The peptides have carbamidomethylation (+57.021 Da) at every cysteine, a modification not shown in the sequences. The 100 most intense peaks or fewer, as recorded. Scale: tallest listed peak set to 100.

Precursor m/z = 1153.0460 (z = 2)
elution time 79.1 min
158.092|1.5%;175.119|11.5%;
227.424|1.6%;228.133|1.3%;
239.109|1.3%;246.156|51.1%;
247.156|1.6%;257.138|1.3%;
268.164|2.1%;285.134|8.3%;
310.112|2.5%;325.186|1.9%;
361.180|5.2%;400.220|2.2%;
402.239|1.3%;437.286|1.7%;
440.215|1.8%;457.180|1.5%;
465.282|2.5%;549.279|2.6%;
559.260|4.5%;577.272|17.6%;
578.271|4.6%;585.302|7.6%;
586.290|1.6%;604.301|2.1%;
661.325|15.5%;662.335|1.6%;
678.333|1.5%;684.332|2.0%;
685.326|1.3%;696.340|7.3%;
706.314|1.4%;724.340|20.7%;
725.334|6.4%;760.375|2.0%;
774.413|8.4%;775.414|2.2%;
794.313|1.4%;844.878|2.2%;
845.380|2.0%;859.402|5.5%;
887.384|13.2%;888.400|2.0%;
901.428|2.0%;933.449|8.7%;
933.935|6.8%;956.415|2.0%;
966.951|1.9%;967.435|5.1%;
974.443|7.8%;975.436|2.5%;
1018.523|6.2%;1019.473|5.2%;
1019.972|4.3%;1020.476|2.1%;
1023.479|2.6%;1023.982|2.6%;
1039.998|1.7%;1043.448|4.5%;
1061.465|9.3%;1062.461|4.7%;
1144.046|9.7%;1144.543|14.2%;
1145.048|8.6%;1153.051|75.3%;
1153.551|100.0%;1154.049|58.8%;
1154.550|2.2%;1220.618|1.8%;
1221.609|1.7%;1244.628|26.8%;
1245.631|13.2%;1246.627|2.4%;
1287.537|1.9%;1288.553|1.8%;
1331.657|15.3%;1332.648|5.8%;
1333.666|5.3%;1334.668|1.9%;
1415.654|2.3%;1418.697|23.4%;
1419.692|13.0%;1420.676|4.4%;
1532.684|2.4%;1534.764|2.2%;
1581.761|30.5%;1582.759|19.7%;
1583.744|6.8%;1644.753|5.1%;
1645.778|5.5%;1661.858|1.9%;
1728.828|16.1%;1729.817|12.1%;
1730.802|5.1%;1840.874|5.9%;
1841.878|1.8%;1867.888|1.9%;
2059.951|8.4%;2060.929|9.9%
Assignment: GPLGDHFYSSPEMLLGGSVDAR
Assignment confidence: secure, 99%
Molecular formula: C101H153N27O33S
Bond coverage: 15 of 21
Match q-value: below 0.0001
Species: Myxococcus xanthus
Measured neutral mass: 2304.077 Da
Order taken from the database: G1-L3, P11-E12, M13-L14, G17-V19
Matched peaks: 158.092 = y1-NH3, 175.119 = y1, 228.133 = internal LGG, 246.156 = y2, 257.138 = internal HF-CO, 268.164 = b3, 285.134 = internal HF, 310.112 = internal GDH, 325.186 = b4, 361.180 = y3, 440.215 = b5, 457.180 = internal GDHF, 549.279 = a6, 559.260 = b6-H2O, 577.272 = b6, 578.271 = b6 isotope, 586.290 = y6-H2O, 604.301 = y6, 661.325 = y7, 662.335 = y7 isotope, 696.340 = a7, 724.340 = b7, 774.413 = y8, 775.414 = y8 isotope, 933.449 = y17++, 956.415 = b9-H2O, 974.443 = b9, 1018.523 = y10, 1019.473 = y19++, 1019.972 = y19++ isotope, 1020.476 = y19++ 2nd isotope, 1043.448 = b10-H2O, 1061.465 = b10, 1062.461 = b10 isotope, 1144.046 = precursor-H2O++, 1144.543 = precursor-H2O++ isotope, 1145.048 = precursor-H2O++ 2nd isotope, 1153.051 = precursor++, 1153.551 = precursor++ isotope, 1154.049 = precursor++ 2nd isotope, 1154.550 = precursor++ 3rd isotope, 1244.628 = y12, 1245.631 = y12 isotope, 1246.627 = y12 2nd isotope, 1287.537 = b12, 1331.657 = y13, 1418.697 = y14, 1419.692 = y14 isotope, 1581.761 = y15, 1582.759 = y15 isotope, 1644.753 = b15, 1728.828 = y16, 1729.817 = y16 isotope, 2059.951 = b20

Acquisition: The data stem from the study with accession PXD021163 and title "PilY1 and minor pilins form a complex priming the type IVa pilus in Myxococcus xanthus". The biological source of the sample is Myxococcus xanthus DK 1622. Sample conditions: strain: DK1622 derivative. The proteins had been digested by trypsin. Instrument | Q Exactive.